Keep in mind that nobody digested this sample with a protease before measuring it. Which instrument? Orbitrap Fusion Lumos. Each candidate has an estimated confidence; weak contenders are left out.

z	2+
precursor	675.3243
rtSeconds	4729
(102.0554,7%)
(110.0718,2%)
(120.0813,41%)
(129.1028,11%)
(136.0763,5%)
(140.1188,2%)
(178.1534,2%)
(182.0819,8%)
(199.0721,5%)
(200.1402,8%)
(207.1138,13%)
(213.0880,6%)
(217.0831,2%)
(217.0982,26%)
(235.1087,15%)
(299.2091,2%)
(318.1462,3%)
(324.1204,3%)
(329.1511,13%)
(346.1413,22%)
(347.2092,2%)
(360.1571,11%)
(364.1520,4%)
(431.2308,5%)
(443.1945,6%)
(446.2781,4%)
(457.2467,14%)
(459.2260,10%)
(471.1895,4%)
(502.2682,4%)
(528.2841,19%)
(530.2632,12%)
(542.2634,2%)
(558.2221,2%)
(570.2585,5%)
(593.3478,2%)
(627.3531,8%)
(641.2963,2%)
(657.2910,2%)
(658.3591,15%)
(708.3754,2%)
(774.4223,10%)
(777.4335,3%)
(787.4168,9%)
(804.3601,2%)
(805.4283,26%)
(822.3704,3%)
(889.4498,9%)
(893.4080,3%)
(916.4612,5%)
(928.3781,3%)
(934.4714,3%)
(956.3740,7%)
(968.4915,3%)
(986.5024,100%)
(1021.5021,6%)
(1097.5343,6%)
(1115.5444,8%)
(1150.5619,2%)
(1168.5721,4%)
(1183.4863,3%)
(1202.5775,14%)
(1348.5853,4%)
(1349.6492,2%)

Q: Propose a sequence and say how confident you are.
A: FSEPDFVAKFY - 99%

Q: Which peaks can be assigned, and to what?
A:
imm. E 102.0554
imm. F 120.0813
imm. Y 136.0763
y1 182.0819
int SE-H2O 199.0721
int AK 200.1402
a2 207.1138
int PD 213.0880
int SE 217.0831
b2-H2O 217.0982
b2 235.1087
int VAK 299.2091
y2 329.1511
b3-H2O 346.1413
int AKF 347.2092
int PDF 360.1571
b3 364.1520
b4-H2O 443.1945
int FVAK 446.2781
y3 457.2467
int PDFV 459.2260
y4 528.2841
int PDFVA 530.2632
b5-H2O 558.2221
y5 627.3531
int PDFVAK 658.3591
y6 774.4223
b7-H2O 804.3601
b7 822.3704
y7 889.4498
b8 893.4080
y8-H2O 968.4915
y8 986.5024
b9 1021.5021
y9-H2O 1097.5343
y9 1115.5444
b10-H2O 1150.5619
b10 1168.5721
y10 1202.5775
p 1349.6492

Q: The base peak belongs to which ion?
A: m/z 986.5024 is due to y8, that is, the last 8 residues (PDFVAKFY), charge 1+.

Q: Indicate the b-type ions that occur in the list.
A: b2, b3, b7, b8, b9 and b10.

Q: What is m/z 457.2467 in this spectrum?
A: mz=457.2467; ion=y3; description=the last 3 residues (KFY), charge 1+

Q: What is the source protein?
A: Uncharacterized protein C14orf119 (C14orf119, Q9NWQ9), residues 120 to 130.